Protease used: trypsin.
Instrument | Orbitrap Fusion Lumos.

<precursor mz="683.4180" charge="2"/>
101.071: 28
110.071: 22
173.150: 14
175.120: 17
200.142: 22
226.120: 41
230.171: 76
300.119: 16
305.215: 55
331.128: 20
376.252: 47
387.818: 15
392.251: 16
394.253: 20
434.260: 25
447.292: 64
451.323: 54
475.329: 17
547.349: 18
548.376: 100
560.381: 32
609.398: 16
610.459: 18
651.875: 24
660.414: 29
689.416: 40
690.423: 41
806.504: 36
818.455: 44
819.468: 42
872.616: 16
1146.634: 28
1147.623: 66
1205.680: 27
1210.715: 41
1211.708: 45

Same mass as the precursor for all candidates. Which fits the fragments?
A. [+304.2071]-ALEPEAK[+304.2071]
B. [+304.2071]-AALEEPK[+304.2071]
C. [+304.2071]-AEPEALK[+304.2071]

Candidate B. Count the b and y ions that match: 2 for A, 7 for B and 2 for C.

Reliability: secure
Explained peaks:
451.323 → y1+
548.376 → y2+
376.252 → b1+
447.292 → b2+
560.381 → b3+
689.416 → b4+
818.455 → b5+
305.215 → tag ion